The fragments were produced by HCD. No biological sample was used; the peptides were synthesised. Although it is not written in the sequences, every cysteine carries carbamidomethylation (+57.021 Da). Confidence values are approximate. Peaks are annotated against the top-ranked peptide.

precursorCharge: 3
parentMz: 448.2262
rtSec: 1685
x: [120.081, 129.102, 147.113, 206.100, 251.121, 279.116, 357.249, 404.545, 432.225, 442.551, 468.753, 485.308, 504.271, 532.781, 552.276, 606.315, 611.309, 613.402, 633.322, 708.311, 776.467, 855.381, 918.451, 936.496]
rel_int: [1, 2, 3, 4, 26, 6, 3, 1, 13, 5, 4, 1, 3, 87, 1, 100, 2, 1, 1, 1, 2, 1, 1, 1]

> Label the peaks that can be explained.
147.11 y1, 357.25 y3, 485.31 y4, 613.40 y5, 776.47 y6, 936.50 y7, 468.75 y7^2, 504.27 y8^2, 532.78 y9^2, 606.32 y10^2, 404.55 y10^3, 279.12 b2, 129.10 y1-H2O, 251.12 a2, 442.55 prec-NH3^3, 120.08 F immonium

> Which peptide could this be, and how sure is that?
MFGACYKQPLK
Conf.: 0.99
Runners-up: -